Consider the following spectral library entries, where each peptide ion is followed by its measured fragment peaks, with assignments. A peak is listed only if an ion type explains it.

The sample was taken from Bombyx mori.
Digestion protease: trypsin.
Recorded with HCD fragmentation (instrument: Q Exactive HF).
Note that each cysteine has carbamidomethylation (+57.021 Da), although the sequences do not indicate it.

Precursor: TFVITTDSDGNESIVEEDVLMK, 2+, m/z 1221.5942
120.081 12 <F immonium>
129.103 15 <y1-H2O>
130.087 8 <y1-NH3>
147.113 18 <y1>
185.166 11 <internal-VI-CO>
197.129 6 <internal-IT-H2O>
213.161 7 <internal-VI>
215.140 10 <internal-IT>
221.129 59 <a2>
249.124 100 <b2>
278.154 21 <y2>
296.198 5 <internal-VIT-H2O>
314.209 6 <internal-VIT>
348.193 84 <b3>
391.239 23 <y3>
433.282 5 <a4>
461.278 17 <b4>
473.190 5 <internal-VEED>
490.308 12 <y4>
544.314 6 <b5-H2O>
562.326 11 <b5>
605.335 16 <y5>
645.364 7 <b6-H2O>
734.381 22 <y6>
778.403 8 <b7>
863.422 37 <y7>
962.491 41 <y8>
980.461 7 <b9>
991.450 5 <y18(2+)>
1047.996 10 <y19(2+)>
1075.579 10 <y9>
1097.527 5 <y20(2+)>
1162.609 24 <y10>
1212.583 12 <precursor-H2O(2+)>
1213.081 26 <precursor-NH3(2+)>
1280.569 10 <b12>
1291.654 11 <y11>
1405.692 6 <y12>
1462.710 24 <y13>
1480.686 5 <b14>
1577.744 11 <y14>
1664.775 17 <y15>
1779.801 14 <y16>
1880.848 15 <y17>
1981.897 17 <y18>
Chance of being right: 99%